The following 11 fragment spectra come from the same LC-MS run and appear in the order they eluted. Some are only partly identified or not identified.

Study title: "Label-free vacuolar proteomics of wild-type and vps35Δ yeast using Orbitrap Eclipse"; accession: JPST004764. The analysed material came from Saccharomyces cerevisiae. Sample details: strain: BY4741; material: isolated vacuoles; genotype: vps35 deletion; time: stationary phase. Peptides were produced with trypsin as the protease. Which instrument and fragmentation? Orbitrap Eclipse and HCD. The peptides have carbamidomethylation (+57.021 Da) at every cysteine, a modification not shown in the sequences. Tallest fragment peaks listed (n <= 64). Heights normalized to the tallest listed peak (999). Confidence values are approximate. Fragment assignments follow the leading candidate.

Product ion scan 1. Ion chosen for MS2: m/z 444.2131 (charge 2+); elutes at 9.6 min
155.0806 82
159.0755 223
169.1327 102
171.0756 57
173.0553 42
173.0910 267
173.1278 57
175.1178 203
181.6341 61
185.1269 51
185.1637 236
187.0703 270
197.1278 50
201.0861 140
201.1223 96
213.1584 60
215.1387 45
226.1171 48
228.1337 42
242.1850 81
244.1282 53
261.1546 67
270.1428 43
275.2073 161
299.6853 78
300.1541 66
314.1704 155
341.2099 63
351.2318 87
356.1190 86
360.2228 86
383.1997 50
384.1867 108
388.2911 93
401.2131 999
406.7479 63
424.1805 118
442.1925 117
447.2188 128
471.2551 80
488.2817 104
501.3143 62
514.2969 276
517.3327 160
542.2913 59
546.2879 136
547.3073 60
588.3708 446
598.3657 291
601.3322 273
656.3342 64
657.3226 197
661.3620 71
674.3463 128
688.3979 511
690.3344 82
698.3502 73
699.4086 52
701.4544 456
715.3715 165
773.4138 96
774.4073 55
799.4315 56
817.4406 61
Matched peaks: 173.0553 is b2, 175.1178 is y1, 356.1190 is b4-H2O, 383.1997 is y3-H2O, 384.1867 is y3-NH3, 401.2131 is y3, 514.2969 is y4, 601.3322 is y5, 698.3502 is y6-NH3, 715.3715 is y6
Call: GDNSLPER
Match confidence: confident
Elemental formula: C35H58N12O15
Precursor neutral mass: 886.412 Da
Termini: one end was not made by the enzyme

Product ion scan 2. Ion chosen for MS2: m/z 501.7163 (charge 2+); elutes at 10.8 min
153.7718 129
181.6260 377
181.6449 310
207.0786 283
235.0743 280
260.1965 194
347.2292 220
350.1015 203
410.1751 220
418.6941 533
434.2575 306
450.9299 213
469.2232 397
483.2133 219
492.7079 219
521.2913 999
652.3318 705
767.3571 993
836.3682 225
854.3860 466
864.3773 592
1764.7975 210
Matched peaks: 207.0786 is a2, 235.0743 is b2, 260.1965 is y2, 347.2292 is y3, 350.1015 is b3, 418.6941 is y8-H2O 2+, 434.2575 is y4, 492.7079 is precursor-NH3 2+, 521.2913 is y5, 652.3318 is y6, 767.3571 is y7, 854.3860 is y8
Call: M[+15.9949]SDMSSSLK at M+1
Match confidence: confident
Elemental formula: C38H68N10O17S2
Precursor neutral mass: 1001.418 Da (M+1 peak)

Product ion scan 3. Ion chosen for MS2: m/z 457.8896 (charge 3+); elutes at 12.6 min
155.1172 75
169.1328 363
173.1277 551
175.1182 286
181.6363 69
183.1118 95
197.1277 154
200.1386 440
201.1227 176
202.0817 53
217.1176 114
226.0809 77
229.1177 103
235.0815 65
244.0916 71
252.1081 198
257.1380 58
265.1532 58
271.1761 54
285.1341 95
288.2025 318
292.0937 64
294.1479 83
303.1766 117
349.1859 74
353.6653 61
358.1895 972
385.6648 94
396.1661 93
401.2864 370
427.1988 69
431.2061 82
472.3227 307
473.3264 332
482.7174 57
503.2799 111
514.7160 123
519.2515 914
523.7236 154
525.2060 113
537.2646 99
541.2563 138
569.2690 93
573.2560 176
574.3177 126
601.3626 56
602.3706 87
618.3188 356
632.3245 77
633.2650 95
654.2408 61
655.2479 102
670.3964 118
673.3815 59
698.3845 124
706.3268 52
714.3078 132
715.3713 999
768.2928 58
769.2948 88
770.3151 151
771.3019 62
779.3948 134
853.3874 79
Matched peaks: 175.1182 is y1, 235.0815 is b2-NH3, 252.1081 is b2, 271.1761 is y2-NH3, 288.2025 is y2, 396.1661 is b4, 401.2864 is y3, 472.3227 is y4, 525.2060 is b5, 601.3626 is y5, 602.3706 is y5 iso1, 654.2408 is b6, 655.2479 is b6 iso1, 698.3845 is y6-NH3, 768.2928 is b7, 769.2948 is b7 iso1
Call: NHSGEENEALLR at M+3
Match confidence: confident
Elemental formula: C55H89N19O22
Precursor neutral mass: 1370.647 Da (M+3 peak)

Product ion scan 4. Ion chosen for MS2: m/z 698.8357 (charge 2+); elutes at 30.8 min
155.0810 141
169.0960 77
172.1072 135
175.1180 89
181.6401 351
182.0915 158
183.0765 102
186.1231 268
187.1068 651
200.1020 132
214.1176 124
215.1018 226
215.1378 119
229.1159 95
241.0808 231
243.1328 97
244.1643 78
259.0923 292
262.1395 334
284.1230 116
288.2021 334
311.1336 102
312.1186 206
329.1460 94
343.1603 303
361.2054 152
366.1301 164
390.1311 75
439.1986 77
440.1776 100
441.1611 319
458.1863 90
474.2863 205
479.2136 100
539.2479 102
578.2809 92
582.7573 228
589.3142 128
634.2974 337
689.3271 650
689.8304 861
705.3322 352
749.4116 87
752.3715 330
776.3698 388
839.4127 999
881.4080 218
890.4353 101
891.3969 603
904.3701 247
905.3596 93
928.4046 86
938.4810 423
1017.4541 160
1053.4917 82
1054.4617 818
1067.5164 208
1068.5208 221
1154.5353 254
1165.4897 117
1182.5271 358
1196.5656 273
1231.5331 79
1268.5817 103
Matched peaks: 169.0960 is int(VS-H2O), 172.1072 is a2, 182.0915 is b2-H2O, 183.0765 is b2-NH3, 187.1068 is int(VS), 200.1020 is b2, 215.1018 is int(VD), 229.1159 is int(EV), 241.0808 is int(EE-H2O), 259.0923 is int(EE), 262.1395 is y2, 311.1336 is b3-H2O, 312.1186 is b3-NH3, 329.1460 is b3, 361.2054 is y3, 366.1301 is int(SYD), 440.1776 is b4-H2O, 441.1611 is b4-NH3, 458.1863 is b4, 474.2863 is y4, 479.2136 is int(EVSY), 539.2479 is b5-H2O, 589.3142 is y5, 634.2974 is y11 2+, 689.3271 is precursor-H2O 2+, 689.8304 is precursor-NH3 2+, 752.3715 is y6, 839.4127 is y7, 904.3701 is b8-H2O, 905.3596 is b8-NH3, 938.4810 is y8, 1017.4541 is b9-H2O, 1067.5164 is y9, 1068.5208 is y9 iso1, 1196.5656 is y10, 1231.5331 is b11-H2O
Call: QAEEVSYDLVDK at M+1
Match confidence: confident
Elemental formula: C60H94N14O24
Precursor neutral mass: 1395.657 Da (M+1 peak)

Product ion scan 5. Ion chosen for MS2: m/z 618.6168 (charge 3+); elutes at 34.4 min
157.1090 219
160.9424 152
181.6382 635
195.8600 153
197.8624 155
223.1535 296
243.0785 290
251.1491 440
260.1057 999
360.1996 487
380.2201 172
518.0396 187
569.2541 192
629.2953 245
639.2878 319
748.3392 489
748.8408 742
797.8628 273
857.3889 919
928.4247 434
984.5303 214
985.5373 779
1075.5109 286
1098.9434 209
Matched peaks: 157.1090 is y1-H2O, 243.0785 is b2-NH3, 260.1057 is b2, 360.1996 is y3, 629.2953 is y6, 639.2878 is int(PGEHFA), 748.3392 is y14 2+, 748.8408 is y14 2+ iso1, 797.8628 is y15 2+, 857.3889 is y8, 928.4247 is y9, 1075.5109 is y10
Call: MQVPGEHFAPMGPN[+0.9840]GQR
Match confidence: fairly confident
Elemental formula: C79H120N24O24S2
Precursor neutral mass: 1852.829 Da

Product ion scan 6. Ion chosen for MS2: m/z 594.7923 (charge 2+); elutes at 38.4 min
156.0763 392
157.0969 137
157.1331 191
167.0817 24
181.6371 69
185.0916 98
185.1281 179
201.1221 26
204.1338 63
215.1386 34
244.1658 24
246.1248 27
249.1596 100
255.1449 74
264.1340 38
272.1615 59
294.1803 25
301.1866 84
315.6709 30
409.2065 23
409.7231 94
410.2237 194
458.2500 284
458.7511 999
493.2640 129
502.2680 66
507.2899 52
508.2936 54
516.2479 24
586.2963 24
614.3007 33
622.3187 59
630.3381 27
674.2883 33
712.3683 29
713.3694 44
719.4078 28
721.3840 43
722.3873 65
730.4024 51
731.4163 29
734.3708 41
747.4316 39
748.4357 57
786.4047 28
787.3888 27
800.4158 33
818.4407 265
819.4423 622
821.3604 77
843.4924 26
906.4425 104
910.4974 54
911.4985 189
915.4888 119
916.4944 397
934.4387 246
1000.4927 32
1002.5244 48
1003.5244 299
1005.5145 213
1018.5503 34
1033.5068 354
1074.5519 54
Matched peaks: 156.0763 is y1, 246.1248 is a2, 255.1449 is y2, 674.2883 is b5, 821.3604 is b6, 906.4425 is a7, 934.4387 is b7, 1005.5145 is a8, 1033.5068 is b8
Call: SWRDEFLVH
Match confidence: fairly confident
Elemental formula: C55H77N15O15
Precursor neutral mass: 1187.570 Da
Termini: one end was not made by the enzyme

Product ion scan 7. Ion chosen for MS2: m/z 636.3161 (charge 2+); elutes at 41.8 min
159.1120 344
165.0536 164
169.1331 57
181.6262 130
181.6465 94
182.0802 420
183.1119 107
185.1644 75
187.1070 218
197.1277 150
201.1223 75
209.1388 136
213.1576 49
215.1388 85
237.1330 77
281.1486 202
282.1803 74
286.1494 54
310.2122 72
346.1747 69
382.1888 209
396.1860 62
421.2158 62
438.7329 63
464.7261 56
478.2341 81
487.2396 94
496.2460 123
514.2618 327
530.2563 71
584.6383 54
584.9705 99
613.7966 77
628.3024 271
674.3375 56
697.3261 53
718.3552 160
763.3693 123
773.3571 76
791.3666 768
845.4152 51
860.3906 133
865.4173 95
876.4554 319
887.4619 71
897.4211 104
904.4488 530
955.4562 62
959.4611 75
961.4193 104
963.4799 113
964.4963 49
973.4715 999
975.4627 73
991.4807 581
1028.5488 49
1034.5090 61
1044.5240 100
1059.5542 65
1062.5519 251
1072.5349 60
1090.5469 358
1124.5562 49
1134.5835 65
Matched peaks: 159.1120 is int(SV-CO), 182.0802 is y1, 183.1119 is int(IS-H2O), 187.1070 is int(SV), 201.1223 is int(IS), 281.1486 is y2, 286.1494 is b2, 396.1860 is b6 2+, 487.2396 is b8-H2O 2+, 496.2460 is b8 2+, 514.2618 is b4, 628.3024 is b5, 763.3693 is a6, 773.3571 is b6-H2O, 791.3666 is b6, 876.4554 is a7, 904.4488 is b7, 963.4799 is a8, 973.4715 is b8-H2O, 991.4807 is b8, 1062.5519 is a9, 1072.5349 is b9-H2O, 1090.5469 is b9
Call: ERIN[+0.9840]NYISVY
Match confidence: fairly confident
Elemental formula: C57H86N14O19
Precursor neutral mass: 1270.618 Da

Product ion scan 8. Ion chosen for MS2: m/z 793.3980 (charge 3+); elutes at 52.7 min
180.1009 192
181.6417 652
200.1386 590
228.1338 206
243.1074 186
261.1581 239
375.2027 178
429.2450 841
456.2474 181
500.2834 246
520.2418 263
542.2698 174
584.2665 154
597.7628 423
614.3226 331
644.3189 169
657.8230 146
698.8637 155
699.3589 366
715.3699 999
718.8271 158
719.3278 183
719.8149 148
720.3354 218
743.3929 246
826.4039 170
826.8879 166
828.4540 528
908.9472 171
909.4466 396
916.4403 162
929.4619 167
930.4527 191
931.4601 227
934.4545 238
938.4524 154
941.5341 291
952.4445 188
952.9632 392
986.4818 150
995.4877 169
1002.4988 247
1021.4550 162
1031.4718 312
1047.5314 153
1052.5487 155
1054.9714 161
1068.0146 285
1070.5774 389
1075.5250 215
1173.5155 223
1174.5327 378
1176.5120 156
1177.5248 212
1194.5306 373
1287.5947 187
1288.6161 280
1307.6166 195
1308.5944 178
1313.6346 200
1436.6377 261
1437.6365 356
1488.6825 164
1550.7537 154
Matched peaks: 261.1581 is y2, 429.2450 is y4, 500.2834 is y5, 520.2418 is int(NYLE), 542.2698 is b4, 597.7628 is b9 2+, 614.3226 is y6, 715.3699 is y7, 718.8271 is b11 2+, 719.3278 is b11 2+ iso1, 828.4540 is y8, 909.4466 is y16-H2O 2+, 930.4527 is b15-H2O 2+, 941.5341 is y9, 1031.4718 is b8, 1070.5774 is y10, 1176.5120 is b9-H2O, 1177.5248 is b9-H2O iso1, 1194.5306 is b9, 1307.6166 is b10, 1436.6377 is b11, 1437.6365 is b11 iso1
Call: YLHQIM[+15.9949]DNYLEILTNAPANK at M+1
Match confidence: confident
Elemental formula: C106H165N27O33S
Precursor neutral mass: 2377.172 Da (M+1 peak)

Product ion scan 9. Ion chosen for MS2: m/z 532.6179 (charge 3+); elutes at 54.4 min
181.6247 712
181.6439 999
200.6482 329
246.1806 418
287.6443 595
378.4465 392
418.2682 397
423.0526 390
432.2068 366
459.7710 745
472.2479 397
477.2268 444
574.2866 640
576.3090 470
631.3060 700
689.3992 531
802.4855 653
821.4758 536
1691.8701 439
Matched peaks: 287.6443 is y6 2+, 477.2268 is y5, 574.2866 is y6, 576.3090 is b5, 631.3060 is y7, 689.3992 is b6, 802.4855 is b7
Call: DLPHLLLYGPN[+0.9840]GTGK
Match confidence: leaning
Precursor neutral mass: 1594.832 Da

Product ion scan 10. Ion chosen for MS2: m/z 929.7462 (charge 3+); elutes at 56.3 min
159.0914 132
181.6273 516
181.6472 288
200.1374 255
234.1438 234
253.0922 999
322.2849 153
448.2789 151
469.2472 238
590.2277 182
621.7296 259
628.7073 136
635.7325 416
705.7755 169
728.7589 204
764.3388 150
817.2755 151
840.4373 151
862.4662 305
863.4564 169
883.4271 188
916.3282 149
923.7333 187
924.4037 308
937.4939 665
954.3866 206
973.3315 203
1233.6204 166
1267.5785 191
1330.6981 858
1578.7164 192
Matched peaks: 159.0914 is Imm-W, 234.1438 is y2, 253.0922 is b2, 448.2789 is y4, 635.7325 is b11 2+, 728.7589 is b12 2+, 817.2755 is b7, 862.4662 is y7, 916.3282 is b8, 923.7333 is precursor-NH3 3+, 954.3866 is b17-NH3 2+, 1267.5785 is y22 2+, 1330.6981 is y12
Call: DHN[+0.9840]GNDYVGHCWPGNSIWIDTISK at M+1
Match confidence: leaning
Other candidates: DHNGN[+0.9840]DYVGHCWPGNSIWIDTISK at M+1 (doubtful)
Precursor neutral mass: 2786.217 Da (M+1 peak)

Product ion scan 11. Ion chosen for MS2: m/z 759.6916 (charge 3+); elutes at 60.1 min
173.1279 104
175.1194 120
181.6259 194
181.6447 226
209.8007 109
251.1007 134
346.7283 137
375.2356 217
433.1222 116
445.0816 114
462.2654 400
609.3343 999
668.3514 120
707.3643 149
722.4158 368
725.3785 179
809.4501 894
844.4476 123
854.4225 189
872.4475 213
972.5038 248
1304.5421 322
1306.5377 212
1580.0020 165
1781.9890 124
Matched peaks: 175.1194 is y1, 251.1007 is int(YS), 375.2356 is y3, 433.1222 is int(SDDD), 462.2654 is y4, 609.3343 is y5, 668.3514 is b5, 707.3643 is b6-H2O, 722.4158 is y6, 725.3785 is b6, 809.4501 is y7, 844.4476 is a7, 854.4225 is b7-H2O, 872.4475 is b7, 972.5038 is y8, 1304.5421 is b11
Call: EWRPVGFSDDDYSLFSSLR at M+1
Match confidence: confident
Elemental formula: C103H146N26O33
Precursor neutral mass: 2276.053 Da (M+1 peak)